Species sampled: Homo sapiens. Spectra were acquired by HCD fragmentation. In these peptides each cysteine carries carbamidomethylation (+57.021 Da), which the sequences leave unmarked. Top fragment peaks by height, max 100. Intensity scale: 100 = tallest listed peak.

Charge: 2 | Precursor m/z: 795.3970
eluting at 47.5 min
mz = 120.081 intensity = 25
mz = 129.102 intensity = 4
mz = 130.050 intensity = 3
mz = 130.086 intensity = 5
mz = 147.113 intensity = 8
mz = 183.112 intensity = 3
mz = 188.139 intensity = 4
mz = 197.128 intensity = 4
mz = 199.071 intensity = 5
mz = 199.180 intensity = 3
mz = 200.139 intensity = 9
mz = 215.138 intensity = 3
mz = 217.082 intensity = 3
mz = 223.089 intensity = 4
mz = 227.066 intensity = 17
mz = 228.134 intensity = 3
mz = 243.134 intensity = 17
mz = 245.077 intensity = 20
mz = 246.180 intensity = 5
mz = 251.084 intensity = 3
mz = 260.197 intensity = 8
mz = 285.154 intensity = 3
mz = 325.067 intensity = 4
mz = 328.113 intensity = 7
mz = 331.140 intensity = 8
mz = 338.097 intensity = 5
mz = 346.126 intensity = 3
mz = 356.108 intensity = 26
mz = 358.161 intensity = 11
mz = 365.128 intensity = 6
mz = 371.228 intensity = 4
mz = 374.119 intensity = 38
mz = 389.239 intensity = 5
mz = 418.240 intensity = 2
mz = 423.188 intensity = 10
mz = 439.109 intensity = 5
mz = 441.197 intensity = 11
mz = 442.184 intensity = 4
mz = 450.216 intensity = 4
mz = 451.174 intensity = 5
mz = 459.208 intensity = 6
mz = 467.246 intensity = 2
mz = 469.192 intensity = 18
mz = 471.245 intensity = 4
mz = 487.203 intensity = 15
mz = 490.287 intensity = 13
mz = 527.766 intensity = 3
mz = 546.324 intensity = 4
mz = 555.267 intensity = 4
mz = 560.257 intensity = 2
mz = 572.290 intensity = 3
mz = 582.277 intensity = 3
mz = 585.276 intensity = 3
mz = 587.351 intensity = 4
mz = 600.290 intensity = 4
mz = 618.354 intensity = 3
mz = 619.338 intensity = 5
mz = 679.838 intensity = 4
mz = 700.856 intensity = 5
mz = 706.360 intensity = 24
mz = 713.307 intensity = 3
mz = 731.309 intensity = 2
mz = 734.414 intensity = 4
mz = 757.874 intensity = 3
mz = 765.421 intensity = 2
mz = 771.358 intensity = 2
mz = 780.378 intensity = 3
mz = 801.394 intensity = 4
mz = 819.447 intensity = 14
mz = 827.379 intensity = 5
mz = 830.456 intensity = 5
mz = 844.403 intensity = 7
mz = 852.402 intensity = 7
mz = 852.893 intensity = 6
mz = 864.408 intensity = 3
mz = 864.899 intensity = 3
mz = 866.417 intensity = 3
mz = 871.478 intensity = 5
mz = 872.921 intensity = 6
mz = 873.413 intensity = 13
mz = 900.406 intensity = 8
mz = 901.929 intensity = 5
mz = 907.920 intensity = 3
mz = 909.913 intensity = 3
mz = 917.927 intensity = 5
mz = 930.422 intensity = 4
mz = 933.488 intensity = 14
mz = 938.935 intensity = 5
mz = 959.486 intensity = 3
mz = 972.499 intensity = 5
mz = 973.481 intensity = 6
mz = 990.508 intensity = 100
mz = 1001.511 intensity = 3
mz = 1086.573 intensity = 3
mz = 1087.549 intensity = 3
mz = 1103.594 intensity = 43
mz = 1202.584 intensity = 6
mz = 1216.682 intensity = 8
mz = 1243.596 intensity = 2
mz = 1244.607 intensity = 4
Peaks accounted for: 129.102 (y1-18); 130.086 (y1-17); 147.113 (y1); 200.139 (internal NL-28); 215.138 (internal EL-28); 217.082 (a2); 227.066 (b2-18); 228.134 (internal NL); 243.134 (internal EL); 245.077 (b2); 260.197 (y2); 285.154 (internal LGN); 346.126 (a3); 356.108 (b3-18); 358.161 (internal DEL); 371.228 (y3-18); 374.119 (b3); 389.239 (y3); 459.208 (a4); 467.246 (y8(2+)); 469.192 (b4-18); 471.245 (internal DELL); 487.203 (b4); 490.287 (y4); 572.290 (a5); 582.277 (b5-18); 600.290 (b5); 706.360 (y6); 771.358 (b7); 819.447 (y7); 866.417 (b8-18); 933.488 (y8); 972.499 (y9-18); 973.481 (y9-17); 990.508 (y9); 1086.573 (y10-17); 1103.594 (y10); 1216.682 (y11)
Assignment: EDELLGNLSETELK
How sure: 0.99
Modified residues: none; Molecular formula: C67H112N16O28; Explained intensity: 62%; Order not fixed by the main ion series: E1-D2, S9-E10